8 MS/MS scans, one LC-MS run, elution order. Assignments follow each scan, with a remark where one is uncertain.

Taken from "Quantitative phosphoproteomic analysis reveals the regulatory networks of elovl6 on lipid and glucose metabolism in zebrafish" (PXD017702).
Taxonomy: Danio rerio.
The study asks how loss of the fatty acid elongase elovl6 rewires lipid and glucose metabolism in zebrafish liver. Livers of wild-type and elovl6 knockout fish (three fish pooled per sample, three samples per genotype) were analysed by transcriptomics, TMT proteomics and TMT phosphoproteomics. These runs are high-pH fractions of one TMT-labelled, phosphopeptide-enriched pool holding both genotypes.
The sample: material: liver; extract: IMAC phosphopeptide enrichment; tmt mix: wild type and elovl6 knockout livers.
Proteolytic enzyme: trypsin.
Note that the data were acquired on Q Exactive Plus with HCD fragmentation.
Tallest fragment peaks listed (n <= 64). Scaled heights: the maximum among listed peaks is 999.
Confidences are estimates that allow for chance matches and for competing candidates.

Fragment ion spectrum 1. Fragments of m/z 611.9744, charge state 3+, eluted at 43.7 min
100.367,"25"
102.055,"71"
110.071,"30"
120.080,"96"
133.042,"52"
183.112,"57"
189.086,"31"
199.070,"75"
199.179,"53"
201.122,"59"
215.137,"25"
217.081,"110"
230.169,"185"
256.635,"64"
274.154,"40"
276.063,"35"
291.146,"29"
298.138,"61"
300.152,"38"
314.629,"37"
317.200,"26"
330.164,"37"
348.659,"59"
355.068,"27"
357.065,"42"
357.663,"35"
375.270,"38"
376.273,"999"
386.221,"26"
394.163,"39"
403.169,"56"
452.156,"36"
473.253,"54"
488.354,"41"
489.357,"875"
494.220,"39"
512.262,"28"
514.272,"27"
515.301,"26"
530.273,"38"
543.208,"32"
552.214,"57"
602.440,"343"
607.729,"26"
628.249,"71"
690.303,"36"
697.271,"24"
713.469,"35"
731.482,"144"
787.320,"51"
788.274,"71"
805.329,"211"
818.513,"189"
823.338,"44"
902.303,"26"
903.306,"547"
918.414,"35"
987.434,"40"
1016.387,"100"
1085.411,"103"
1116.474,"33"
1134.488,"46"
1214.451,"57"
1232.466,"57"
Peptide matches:
* (tmt)-SS(ph)SGC(cam)DLSELIK(tmt) (leaning, 70%)
* (tmt)-SSS(ph)GC(cam)DLSELIK(tmt) (doubtful, 25%)
From protein: Vascular endothelial growth factor receptor kdr-like (kdrl, Q8AXB3)
Peaks accounted for (top candidate):
mz,ion
376.273,y1
489.357,y2
903.306,b6
602.440,y3
805.329,b6-98
818.513,y5
230.169,intact tag
731.482,y4
217.081,internal SE
1085.411,b8-18
1016.387,b7
199.070,internal SE-18
102.055,imm. E
628.249,b4
788.274,b5
201.122,internal LS
183.112,internal LS-18
1214.451,b9-18
1232.466,b9
473.253,b3-98
133.042,imm. C(cam)
1134.488,b9-98
530.273,b4-98
330.164,internal LSE
690.303,b5-98
276.063,internal C(cam)D
713.469,y4-18
918.414,b7-98
189.086,internal SE-28
386.221,b2-98
515.301,y7-17^2+
317.200,b1

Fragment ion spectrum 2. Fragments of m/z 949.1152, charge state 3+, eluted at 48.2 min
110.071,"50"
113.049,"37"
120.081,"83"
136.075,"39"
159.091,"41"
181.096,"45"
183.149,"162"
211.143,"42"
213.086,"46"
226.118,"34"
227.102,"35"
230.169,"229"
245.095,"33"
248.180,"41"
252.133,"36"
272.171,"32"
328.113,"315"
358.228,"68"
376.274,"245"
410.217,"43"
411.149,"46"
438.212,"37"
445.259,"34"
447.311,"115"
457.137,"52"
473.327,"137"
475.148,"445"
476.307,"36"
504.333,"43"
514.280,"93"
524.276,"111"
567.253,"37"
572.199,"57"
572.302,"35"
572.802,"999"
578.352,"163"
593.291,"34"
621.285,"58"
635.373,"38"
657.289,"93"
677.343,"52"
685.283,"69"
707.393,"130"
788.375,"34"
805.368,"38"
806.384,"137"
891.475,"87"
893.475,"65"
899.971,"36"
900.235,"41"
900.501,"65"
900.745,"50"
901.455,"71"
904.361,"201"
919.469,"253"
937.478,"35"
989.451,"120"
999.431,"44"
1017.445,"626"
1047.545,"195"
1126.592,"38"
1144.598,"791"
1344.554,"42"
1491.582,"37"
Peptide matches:
* (tmt)-QSS(ph)YEIPDDM(ox)PLPPGWEMAK(tmt) (fairly confident, 95%)
From protein: Transcriptional coactivator YAP1 (yap1, Q1L8J7)
Peaks accounted for:
mz,ion
572.802,y8^2+
1144.598,y8
1017.445,b6
475.148,internal PDDM(ox)
328.113,internal PDD
919.469,b6-98
376.274,y1
230.169,intact tag
904.361,b5
1047.545,y7
578.352,y3
183.149,internal IP-28
806.384,b5-98
707.393,y4
989.451,a6
447.311,y2
524.276,y7^2+
514.280,b3-98
685.283,internal PDDM(ox)PL
358.228,b1
893.475,y5
572.199,internal PDDM(ox)P
677.343,b4-98
213.086,internal PD
999.431,b6-18
1344.554,b9
211.143,internal IP
159.091,imm. W
136.075,imm. Y
1126.592,y8-18
1491.582,b10
438.212,internal PPGW
567.253,internal PPGWE
252.133,internal PPG
445.259,b2
245.095,internal M(ox)P

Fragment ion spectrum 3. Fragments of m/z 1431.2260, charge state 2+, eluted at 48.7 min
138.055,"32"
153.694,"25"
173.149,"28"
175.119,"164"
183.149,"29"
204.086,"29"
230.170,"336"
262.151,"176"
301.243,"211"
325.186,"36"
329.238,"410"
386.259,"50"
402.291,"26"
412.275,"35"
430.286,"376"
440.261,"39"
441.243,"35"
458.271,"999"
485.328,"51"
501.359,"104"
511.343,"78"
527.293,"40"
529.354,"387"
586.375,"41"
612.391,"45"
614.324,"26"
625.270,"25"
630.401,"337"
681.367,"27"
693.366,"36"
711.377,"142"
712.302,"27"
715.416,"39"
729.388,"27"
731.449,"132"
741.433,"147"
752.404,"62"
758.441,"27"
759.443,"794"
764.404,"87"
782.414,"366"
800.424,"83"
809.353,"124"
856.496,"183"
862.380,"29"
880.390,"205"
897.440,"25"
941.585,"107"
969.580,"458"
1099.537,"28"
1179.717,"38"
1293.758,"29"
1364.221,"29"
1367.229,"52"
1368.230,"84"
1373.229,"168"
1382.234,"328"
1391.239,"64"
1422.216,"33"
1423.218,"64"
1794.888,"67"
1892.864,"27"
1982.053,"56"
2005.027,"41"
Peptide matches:
* (tmt)-VTVTEPIPLNLEETTDAPSS(ph)PVSR (confident, 99%)
From protein: Deoxynucleotidyltransferase terminal-interacting protein 2 (dnttip2, A0A8N7UZA2)
Peaks accounted for:
mz,ion
458.271,y4
759.443,b5
969.580,b7
329.238,b1
529.354,b3
430.286,b2
782.414,y8-98
630.401,b4
230.170,intact tag
1382.234,parent-98^2+
301.243,a1
880.390,y8
856.496,b6
262.151,y2
175.119,y1
741.433,b5-18
711.377,y7-98
731.449,a5
809.353,y7
941.585,a7
501.359,a3
511.343,b3-18
1794.888,y17-98
1982.053,b16
612.391,b4-18
2005.027,y19-98
527.293,y5-98
440.261,y4-18
1179.717,b9
325.186,internal PLN
441.243,y4-17
412.275,b2-18
1422.216,parent-18^2+
1293.758,b10
862.380,y8-18
1099.537,y11-98
1892.864,y17
712.302,y6
402.291,a2
614.324,y6-98
897.440,y9-98
625.270,y5

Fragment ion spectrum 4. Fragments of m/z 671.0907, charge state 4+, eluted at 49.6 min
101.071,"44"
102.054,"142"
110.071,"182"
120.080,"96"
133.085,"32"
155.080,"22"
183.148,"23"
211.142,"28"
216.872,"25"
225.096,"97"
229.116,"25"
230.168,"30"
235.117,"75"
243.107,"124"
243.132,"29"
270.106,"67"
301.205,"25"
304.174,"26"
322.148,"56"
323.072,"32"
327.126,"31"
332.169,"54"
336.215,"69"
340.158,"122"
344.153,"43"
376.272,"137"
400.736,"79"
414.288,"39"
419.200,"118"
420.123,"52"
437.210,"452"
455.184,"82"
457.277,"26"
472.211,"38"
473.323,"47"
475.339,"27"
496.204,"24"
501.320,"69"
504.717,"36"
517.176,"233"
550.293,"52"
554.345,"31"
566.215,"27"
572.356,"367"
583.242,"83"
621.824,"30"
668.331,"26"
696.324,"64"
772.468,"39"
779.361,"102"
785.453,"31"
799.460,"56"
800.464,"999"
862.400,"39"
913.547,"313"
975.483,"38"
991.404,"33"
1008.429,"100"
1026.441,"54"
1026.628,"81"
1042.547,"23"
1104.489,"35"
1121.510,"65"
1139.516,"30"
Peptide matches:
* (tmt)-ALSAVEILPGDGQQLS(ph)QDLPPHS (confident, 99%)
From protein: Nucleobindin-2b isoform X1 (nucb2b, A0AC58HSM8)
Peaks accounted for:
mz,ion
800.464,b6
437.210,y4
572.356,b4
913.547,b7
110.071,imm. H
102.054,imm. E
243.107,y2
340.158,y3
419.200,y4-18
779.361,y15-98^2+
225.096,y2-18
583.242,internal PGDGQQ
455.184,internal PGDGQ
1026.628,b8
235.117,internal PH
501.320,b3
270.106,internal PGD
322.148,y3-18
332.169,internal PPH
550.293,y5
473.323,a3
101.071,imm. Q
414.288,b2
862.400,y8-98
772.468,a6
975.483,y9-98
327.126,internal PGDG
554.345,b4-18
230.168,intact tag
243.132,internal EI
211.142,internal LP
301.205,b1
229.116,internal VE
183.148,internal LP-28
155.080,internal PG

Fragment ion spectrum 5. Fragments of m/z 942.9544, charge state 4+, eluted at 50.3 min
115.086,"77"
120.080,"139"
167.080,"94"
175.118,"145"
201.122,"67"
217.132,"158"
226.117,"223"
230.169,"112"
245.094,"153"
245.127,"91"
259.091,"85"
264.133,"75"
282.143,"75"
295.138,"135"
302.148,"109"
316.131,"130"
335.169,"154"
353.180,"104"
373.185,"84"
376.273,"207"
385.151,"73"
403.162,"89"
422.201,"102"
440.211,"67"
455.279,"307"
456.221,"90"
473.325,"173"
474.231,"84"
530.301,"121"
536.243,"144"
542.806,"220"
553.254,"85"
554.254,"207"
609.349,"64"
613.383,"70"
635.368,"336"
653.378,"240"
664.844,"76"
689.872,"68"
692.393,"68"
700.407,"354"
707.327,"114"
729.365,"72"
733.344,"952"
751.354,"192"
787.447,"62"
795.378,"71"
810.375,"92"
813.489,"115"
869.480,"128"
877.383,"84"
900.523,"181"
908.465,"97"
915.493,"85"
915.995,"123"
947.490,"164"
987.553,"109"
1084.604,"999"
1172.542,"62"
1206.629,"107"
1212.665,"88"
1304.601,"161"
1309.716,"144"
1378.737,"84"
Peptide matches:
* (tmt)-GVS(ph)PTPPSASNPFGATPM(ox)ASIS(ph)PQPSSLGLNQLR (fairly confident, 90%)
Peaks accounted for:
mz,ion
1084.604,y10
733.344,b5-18
700.407,y6
455.279,b3-98
653.378,b5-98
226.117,internal PQ
542.806,y10^2+
554.254,internal PPSASN
751.354,b5
900.523,y8
947.490,y18-98^2+
1304.601,b11
217.132,internal PF-28
245.094,internal PM(ox)
175.118,y1
1309.716,y12
120.080,imm. F
316.131,internal PM(ox)A
530.301,y4
813.489,y7
230.169,intact tag
987.553,y9
302.148,internal PFG
1206.629,b11-98
353.180,internal PPSA
245.127,internal PF
403.162,internal PM(ox)AS
1212.665,y11
553.254,b3
1378.737,y13-98
373.185,internal PFGA
474.231,internal PFGAT
282.143,internal PPS
264.133,internal PPS-18
689.872,y13-98^2+
440.211,internal PPSAS
201.122,internal SI
1172.542,b10-18

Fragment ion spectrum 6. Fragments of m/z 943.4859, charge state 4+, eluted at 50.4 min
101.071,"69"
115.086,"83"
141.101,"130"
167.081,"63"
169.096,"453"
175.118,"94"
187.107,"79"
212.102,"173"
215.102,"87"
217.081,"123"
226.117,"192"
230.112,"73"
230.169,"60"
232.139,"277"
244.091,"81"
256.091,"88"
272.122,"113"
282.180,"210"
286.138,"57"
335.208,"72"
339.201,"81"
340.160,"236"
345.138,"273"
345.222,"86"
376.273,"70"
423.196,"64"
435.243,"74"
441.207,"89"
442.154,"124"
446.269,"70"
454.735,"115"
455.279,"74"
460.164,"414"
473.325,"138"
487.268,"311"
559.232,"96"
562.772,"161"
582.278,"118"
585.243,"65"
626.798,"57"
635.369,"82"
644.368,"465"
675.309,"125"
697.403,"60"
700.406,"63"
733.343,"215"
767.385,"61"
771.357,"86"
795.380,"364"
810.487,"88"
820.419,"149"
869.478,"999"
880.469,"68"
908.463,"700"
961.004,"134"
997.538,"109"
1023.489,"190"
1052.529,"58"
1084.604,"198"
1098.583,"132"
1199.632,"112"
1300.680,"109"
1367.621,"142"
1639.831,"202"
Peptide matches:
* (tmt)-TSS(ph)PLIDTGADVVDGLPALPNQTTTQPQPTTIGR (leaning, 70%)
* (tmt)-TS(ph)SPLIDTGADVVDGLPALPNQTTTQPQPTTIGR (doubtful, 25%)
From protein: non-specific serine/threonine protein kinase (wnk1b, A0A8M9PXY8)
Peaks accounted for (top candidate):
mz,ion
869.478,y8
908.463,b6
644.368,y6
169.096,internal PA
795.380,b5
487.268,b3-98
232.139,y2
345.138,internal DTGA
340.160,internal PNQ
282.180,internal LPA
1639.831,y15
226.117,internal QP
1023.489,b7
212.102,internal PN
820.419,y15^2+
1367.621,b11
961.004,y18^2+
1098.583,y10
141.101,internal PA-28
217.081,internal DT
272.122,internal VDG
1199.632,y11
997.538,y9
1300.680,y12
175.118,y1
441.207,internal PNQT
810.487,b6-98
215.102,internal DV
345.222,y3
244.091,internal GAD
339.201,internal GLPA
187.107,internal DV-28
435.243,y8^2+
230.112,internal QT
446.269,y4
101.071,imm. Q
880.469,a6
585.243,b3
767.385,a5
230.169,intact tag
697.403,b5-98
286.138,internal ADV

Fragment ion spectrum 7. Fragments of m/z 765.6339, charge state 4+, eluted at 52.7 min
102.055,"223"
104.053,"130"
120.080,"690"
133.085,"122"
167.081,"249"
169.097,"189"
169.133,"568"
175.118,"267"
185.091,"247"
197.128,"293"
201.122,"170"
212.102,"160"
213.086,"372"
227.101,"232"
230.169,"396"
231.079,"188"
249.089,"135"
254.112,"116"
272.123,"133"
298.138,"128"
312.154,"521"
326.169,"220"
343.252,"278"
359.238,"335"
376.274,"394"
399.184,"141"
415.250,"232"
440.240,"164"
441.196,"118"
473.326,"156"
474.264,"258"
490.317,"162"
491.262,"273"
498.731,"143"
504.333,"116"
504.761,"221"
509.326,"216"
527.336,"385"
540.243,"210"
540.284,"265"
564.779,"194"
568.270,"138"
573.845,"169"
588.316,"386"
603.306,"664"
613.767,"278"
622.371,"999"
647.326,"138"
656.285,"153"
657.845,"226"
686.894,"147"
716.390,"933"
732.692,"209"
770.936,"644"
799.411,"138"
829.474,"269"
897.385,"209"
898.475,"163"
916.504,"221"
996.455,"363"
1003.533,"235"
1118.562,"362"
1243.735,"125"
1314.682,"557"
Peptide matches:
* (tmt)-STS(ph)TPNVTM(ox)LSTTVPVDSSLIEDAIR (tentative, 40%)
* (tmt)-STST(ph)PNVTM(ox)LSTTVPVDSSLIEDAIR (doubtful, 30%)
* (tmt)-S(ph)TSTPNVTM(ox)LSTTVPVDSSLIEDAIR (doubtful, 15%)
* (tmt)-ST(ph)STPNVTM(ox)LSTTVPVDSSLIEDAIR (doubtful, 15%)
From protein: RAF proto-oncogene serine/threonine-protein kinase (raf1a, D3KYU7)
Peaks accounted for (top candidate):
mz,ion
716.390,y6
603.306,y5
1314.682,y12
312.154,internal PVD
230.169,intact tag
588.316,b4-98
996.455,b7
1118.562,y10
359.238,y3
829.474,y7
175.118,y1
474.264,y4
1003.533,y9
657.845,y12^2+
102.055,imm. E
916.504,y8
897.385,b6
898.475,b7-98
399.184,internal PVDS
799.411,b6-98
104.053,imm. M

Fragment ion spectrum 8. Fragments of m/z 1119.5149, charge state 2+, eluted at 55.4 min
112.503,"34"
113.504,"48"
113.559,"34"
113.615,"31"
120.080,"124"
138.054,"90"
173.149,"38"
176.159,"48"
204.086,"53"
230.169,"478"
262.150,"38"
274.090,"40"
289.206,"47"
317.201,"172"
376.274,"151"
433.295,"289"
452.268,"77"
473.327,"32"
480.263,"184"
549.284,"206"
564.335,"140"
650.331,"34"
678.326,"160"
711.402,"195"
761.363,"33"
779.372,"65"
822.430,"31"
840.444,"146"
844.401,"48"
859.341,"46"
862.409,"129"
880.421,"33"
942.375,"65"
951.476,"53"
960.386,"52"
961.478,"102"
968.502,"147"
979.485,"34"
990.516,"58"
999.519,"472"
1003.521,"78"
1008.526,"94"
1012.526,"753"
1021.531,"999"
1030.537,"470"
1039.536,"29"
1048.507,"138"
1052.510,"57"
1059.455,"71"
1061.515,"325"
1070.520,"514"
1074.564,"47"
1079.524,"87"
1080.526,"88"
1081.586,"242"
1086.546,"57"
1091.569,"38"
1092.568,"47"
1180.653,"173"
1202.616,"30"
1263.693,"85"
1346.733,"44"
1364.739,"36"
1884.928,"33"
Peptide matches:
* (tmt)-SYS(ph)ETT(ph)VLQEFMGK(tmt) (confident, 98%)
From protein: Bile salt export pump (abcb11b, A0A8M1RNN7)
Peaks accounted for:
mz,ion
1070.520,parent-98^2+
230.169,intact tag
433.295,y2
1081.586,y7
549.284,b3-98
711.402,y4
480.263,b2
1180.653,y8
317.201,b1
678.326,b4-98
376.274,y1
968.502,y6
840.444,y5
564.335,y3
120.080,imm. F
1263.693,y9-98
452.268,a2
1059.455,b7-98
779.372,b5-98
951.476,y6-17
960.386,b6-98
289.206,a1
859.341,b5-18
1364.739,y10-98
822.430,y5-18